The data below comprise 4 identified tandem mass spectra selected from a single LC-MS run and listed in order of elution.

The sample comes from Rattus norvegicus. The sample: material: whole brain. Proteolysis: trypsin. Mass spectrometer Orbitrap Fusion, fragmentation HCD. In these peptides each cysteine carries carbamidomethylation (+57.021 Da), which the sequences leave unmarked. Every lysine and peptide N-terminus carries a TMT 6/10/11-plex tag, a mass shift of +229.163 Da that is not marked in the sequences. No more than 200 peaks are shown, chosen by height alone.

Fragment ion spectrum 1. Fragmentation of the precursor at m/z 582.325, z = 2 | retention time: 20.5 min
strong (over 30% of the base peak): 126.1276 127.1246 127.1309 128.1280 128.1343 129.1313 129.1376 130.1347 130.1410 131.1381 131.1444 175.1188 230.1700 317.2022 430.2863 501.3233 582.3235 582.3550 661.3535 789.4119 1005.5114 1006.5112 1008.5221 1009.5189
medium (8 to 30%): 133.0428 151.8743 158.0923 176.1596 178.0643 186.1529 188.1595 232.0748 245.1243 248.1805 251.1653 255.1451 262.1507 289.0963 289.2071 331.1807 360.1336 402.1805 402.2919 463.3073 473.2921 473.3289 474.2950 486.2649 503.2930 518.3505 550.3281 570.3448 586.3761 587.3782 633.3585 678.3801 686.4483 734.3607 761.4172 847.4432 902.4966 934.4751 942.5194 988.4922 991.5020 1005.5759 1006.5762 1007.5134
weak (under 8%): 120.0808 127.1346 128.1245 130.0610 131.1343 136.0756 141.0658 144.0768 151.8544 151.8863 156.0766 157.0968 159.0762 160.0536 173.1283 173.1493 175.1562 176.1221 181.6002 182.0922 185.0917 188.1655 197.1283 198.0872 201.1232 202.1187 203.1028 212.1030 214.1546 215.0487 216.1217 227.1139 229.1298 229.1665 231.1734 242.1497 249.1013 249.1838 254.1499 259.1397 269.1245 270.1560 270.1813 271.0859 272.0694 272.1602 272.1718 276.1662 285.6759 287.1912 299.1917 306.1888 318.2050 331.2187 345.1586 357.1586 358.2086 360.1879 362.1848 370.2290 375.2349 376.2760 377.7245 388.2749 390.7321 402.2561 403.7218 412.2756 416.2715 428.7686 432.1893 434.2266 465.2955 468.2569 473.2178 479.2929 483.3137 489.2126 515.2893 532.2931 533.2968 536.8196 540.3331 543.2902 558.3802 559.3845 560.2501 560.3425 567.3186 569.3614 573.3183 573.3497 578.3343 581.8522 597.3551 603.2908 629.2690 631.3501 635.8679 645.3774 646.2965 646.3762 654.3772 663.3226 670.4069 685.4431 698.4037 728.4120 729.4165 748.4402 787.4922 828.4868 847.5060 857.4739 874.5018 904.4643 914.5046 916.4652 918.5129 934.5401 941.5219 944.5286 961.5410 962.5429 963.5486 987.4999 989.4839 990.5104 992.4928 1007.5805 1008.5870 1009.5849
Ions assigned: 175.1188 y1 +R, 262.1507 y2 +S, 375.2349 y3 +L, 503.2930 y4 +Q, 663.3226 y5 +C, 734.3607 y6 +A, 847.4432 y7 +I, 317.2022 b1 +S, 430.2863 b2 +I, 501.3233 b3 +A, 661.3535 b4 +C, 789.4119 b5 +Q, 902.4966 b6 +L, 158.0923 y1-NH3, 245.1243 y2-NH3, 358.2086 y3-NH3, 486.2649 y4-NH3, 646.2965 y5-NH3, 412.2756 b2-H2O, 483.3137 b3-H2O, 289.2071 a1, 402.2919 a2, 473.3289 a3, 633.3585 a4, 761.4172 a5, 874.5018 a6, 573.3183 p-H2O++, 582.3235 p++, 345.1586 int IAC, 360.1336 int ACQ, 402.1805 int CQL, 473.2178 int IACQ, 489.2126 int CQLS, 133.0428 imm(C(cam)), 230.1700 cleaved tag, 126.1276 tag reporter, 127.1246 tag reporter, 127.1309 tag reporter, 127.1346 tag reporter, 128.1245 tag reporter, 128.1280 tag reporter, 128.1343 tag reporter, 129.1313 tag reporter, 129.1376 tag reporter, 130.1347 tag reporter, 130.1410 tag reporter, 131.1343 tag reporter, 131.1381 tag reporter, 131.1444 tag reporter, 176.1221 y1 13C, 231.1734 cleaved tag 13C, 318.2050 b1 13C
Leading candidate: SIACQLSR
Posterior probability: 99%

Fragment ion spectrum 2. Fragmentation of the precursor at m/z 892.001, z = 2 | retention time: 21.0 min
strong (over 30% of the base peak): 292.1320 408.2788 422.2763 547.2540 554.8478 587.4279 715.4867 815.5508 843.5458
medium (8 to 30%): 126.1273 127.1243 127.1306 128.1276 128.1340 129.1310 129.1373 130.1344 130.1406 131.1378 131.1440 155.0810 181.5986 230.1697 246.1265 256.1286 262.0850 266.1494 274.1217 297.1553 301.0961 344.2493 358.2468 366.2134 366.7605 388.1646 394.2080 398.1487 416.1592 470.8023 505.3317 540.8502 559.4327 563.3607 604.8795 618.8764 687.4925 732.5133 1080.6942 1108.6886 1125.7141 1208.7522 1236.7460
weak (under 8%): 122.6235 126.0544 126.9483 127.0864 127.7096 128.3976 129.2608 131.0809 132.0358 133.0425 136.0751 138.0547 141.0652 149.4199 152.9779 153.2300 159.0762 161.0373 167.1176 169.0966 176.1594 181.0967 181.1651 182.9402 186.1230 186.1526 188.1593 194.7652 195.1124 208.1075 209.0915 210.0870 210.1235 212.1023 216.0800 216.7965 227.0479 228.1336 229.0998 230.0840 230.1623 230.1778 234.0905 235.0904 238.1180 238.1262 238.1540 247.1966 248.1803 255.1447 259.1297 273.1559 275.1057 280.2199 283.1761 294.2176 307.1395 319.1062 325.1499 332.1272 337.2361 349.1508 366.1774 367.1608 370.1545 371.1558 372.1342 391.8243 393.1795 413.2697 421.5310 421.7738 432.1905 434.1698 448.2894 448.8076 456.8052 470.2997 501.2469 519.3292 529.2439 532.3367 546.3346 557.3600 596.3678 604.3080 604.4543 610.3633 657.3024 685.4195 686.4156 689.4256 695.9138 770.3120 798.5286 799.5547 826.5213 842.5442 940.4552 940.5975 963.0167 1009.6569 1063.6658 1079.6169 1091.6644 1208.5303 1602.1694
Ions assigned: 292.1320 y2 +CI, 393.1795 y3 +T, 547.2540 y5 +PG, 940.4552 y9, 587.4279 b1 +K, 715.4867 b2 +Q, 843.5458 b3 +Q, 940.5975 b4 +P, 1108.6886 b6 +PA, 554.8478 b6++, 1236.7460 b7 +Q, 618.8764 b7++, 695.9138 b9++ +PG, 274.1217 y2-H2O, 432.1905 y4-H2O, 529.2439 y5-H2O, 657.3024 y6-H2O, 826.5213 b3-NH3, 1091.6644 b6-NH3, 546.3346 b6-NH3++, 610.3633 b7-NH3++, 559.4327 a1, 687.4925 a2, 815.5508 a3, 1080.6942 a6, 1208.7522 a7, 238.1180 int PGT-H2O, 256.1286 int PGT, 266.1494 int PPA, 297.1553 int PAQ, 301.0961 int GTC-H2O, 319.1062 int GTC, 394.2080 int QPPA, 416.1592 int PGTC, 133.0425 imm(C(cam)), 230.1697 cleaved tag, 126.1273 tag reporter, 127.1243 tag reporter, 127.1306 tag reporter, 128.1276 tag reporter, 128.1340 tag reporter, 129.1310 tag reporter, 129.1373 tag reporter, 130.1344 tag reporter, 130.1406 tag reporter, 131.1378 tag reporter, 131.1440 tag reporter
Leading candidate: KQQPPAQPGTCI
Posterior probability: 99%

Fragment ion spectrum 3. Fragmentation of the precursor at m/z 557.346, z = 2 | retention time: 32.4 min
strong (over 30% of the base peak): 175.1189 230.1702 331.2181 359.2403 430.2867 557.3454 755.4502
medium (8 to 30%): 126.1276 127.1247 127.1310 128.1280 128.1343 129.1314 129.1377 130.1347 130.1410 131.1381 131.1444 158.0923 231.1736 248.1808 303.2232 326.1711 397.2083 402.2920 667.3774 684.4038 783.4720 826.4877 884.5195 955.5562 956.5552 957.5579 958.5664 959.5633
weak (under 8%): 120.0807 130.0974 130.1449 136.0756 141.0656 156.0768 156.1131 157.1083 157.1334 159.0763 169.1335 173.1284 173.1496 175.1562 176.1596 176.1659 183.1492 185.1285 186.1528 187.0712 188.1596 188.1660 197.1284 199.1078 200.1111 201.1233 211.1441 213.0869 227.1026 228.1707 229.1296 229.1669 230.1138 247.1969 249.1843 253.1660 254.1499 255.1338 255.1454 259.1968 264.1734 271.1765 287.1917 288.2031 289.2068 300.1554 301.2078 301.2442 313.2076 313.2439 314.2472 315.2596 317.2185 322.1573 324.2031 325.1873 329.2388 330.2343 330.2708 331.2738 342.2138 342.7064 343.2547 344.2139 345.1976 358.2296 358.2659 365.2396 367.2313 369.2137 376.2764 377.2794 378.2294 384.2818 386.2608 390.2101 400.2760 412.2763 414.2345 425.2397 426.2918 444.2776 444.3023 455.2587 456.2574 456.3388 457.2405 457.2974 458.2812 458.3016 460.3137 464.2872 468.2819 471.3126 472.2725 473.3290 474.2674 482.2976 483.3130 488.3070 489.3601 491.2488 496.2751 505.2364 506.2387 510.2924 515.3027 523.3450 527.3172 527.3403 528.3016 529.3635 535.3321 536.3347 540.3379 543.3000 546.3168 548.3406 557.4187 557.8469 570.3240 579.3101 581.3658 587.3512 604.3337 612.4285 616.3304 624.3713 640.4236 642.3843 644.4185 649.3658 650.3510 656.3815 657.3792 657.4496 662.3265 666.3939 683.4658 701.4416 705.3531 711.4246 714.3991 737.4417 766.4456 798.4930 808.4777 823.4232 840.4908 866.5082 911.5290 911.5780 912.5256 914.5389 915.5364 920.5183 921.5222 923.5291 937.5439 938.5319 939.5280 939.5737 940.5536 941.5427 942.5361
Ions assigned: 175.1189 y1 +R, 288.2031 y2 +L, 359.2403 y3 +A, 474.2674 y4 +D, 587.3512 y5 +L, 684.4038 y6 +P, 342.7064 y6++, 783.4720 y7 +V, 331.2181 b1 +T, 430.2867 b2 +V, 527.3403 b3 +P, 640.4236 b4 +L, 755.4502 b5 +D, 826.4877 b6 +A, 939.5737 b7 +L, 157.1083 y1-H2O, 158.0923 y1-NH3, 271.1765 y2-NH3, 342.2138 y3-NH3, 456.2574 y4-H2O, 457.2405 y4-NH3, 570.3240 y5-NH3, 666.3939 y6-H2O, 667.3774 y6-NH3, 766.4456 y7-NH3, 412.2763 b2-H2O, 737.4417 b5-H2O, 808.4777 b6-H2O, 303.2232 a1, 402.2920 a2, 612.4285 a4, 798.4930 a6, 911.5780 a7, 548.3406 p-H2O++, 557.3454 p++, 157.1334 int AL-CO, 159.0763 int DA-CO, 169.1335 int VP-CO, 183.1492 int PL-CO, 185.1285 int AL, 187.0712 int DA, 197.1284 int VP, 211.1441 int PL, 300.1554 int LDA, 326.1711 int PLD, 397.2083 int PLDA, 425.2397 int VPLD, 510.2924 int PLDAL, 230.1702 cleaved tag, 126.1276 tag reporter, 127.1247 tag reporter, 127.1310 tag reporter, 128.1280 tag reporter, 128.1343 tag reporter, 129.1314 tag reporter, 129.1377 tag reporter, 130.1347 tag reporter, 130.1410 tag reporter, 130.1449 tag reporter, 131.1381 tag reporter, 131.1444 tag reporter, 231.1736 cleaved tag 13C, 289.2068 y2 13C, 557.8469 p++ 13C
Leading candidate: TVPLDALR
Posterior probability: 99%

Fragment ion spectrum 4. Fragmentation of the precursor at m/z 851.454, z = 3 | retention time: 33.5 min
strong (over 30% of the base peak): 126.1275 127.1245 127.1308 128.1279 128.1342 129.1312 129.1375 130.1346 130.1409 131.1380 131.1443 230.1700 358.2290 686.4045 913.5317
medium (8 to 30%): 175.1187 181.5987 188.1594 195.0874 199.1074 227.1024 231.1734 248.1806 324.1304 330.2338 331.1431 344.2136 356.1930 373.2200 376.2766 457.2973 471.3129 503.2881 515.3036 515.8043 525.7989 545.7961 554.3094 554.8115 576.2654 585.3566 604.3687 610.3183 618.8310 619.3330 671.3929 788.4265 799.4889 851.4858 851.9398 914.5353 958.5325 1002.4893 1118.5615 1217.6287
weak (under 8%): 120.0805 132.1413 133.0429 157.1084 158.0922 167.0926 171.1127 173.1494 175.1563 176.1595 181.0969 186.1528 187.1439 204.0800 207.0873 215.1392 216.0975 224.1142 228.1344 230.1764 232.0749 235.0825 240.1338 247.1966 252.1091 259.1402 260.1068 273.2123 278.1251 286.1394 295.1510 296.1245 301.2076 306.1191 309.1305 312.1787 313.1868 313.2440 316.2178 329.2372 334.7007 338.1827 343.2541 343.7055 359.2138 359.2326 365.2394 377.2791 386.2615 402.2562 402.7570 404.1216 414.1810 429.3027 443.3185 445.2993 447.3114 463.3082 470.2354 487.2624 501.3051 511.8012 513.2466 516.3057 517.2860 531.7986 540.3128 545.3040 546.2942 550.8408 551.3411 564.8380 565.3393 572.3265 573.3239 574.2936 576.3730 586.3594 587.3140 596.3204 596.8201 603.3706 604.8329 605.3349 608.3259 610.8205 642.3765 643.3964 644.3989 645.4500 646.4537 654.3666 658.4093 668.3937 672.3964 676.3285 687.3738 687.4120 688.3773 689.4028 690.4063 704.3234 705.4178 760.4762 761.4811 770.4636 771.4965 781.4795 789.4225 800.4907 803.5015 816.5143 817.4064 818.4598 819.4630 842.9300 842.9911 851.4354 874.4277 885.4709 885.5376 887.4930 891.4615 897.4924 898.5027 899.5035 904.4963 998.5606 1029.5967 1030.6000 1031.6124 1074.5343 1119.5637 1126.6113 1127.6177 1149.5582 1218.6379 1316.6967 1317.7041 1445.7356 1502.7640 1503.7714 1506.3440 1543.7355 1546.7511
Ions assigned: 175.1187 y1 +R, 373.2200 y3 +PT, 487.2624 y4 +N, 574.2936 y5 +S, 687.3738 y6 +I, 788.4265 y7 +T, 887.4930 y8 +V, 958.5325 y9 +A, 1118.5615 y10 +C, 1217.6287 y11 +V, 1316.6967 y12 +V, 1445.7356 y13 +E, 1502.7640 y14 +G, 358.2290 b1 +Q, 471.3129 b2 +I, 585.3566 b3 +N, 686.4045 b4 +T, 799.4889 b5 +L, 913.5317 b6 +N, 525.7989 b7++ +H, 554.3094 b8++ +G, 618.8310 b9++ +E, 157.1084 y1-H2O, 158.0922 y1-NH3, 259.1402 y2-NH3, 356.1930 y3-NH3, 470.2354 y4-NH3, 668.3937 b4-H2O, 781.4795 b5-H2O, 517.2860 b7-NH3++, 545.3040 b8-H2O++, 545.7961 b8-NH3++, 610.3183 b9-NH3++, 330.2338 a1, 443.3185 a2, 658.4093 a4, 771.4965 a5, 885.5376 a6, 167.0926 int HG-CO, 171.1127 int AV, 181.0969 int PT-H2O, 187.1439 int TL-CO, 195.0874 int HG, 199.1074 int PT, 204.0800 int CA-CO, 215.1392 int TL, 216.0975 int NT, 224.1142 int NH-CO, 228.1344 int IN, 232.0749 int CA, 252.1091 int NH, 260.1068 int VC, 286.1394 int GEV, 306.1191 int HGE-H2O, 309.1305 int NHG, 324.1304 int HGE, 331.1431 int VCA, 133.0429 imm(C(cam)), 230.1700 cleaved tag, 126.1275 tag reporter, 127.1245 tag reporter, 127.1308 tag reporter, 128.1279 tag reporter, 128.1342 tag reporter, 129.1312 tag reporter, 129.1375 tag reporter, 130.1346 tag reporter, 130.1409 tag reporter, 131.1380 tag reporter, 131.1443 tag reporter, 132.1413 tag reporter 13C, 231.1734 cleaved tag 13C, 359.2326 b1 13C, 546.2942 b8-NH3++ 13C, 554.8115 b8++ 13C, 586.3594 b3 13C, 610.8205 b9-NH3++ 13C, 619.3330 b9++ 13C, 687.4120 b4 13C, 688.3773 y6 13C, 789.4225 y7 13C, 800.4907 b5 13C, 914.5353 b6 13C, 1119.5637 y10 13C, 1218.6379 y11 13C, 1317.7041 y12 13C, 1503.7714 y14 13C
Leading candidate: QINTLNHGEVVCAVTISNPTR
Posterior probability: 99%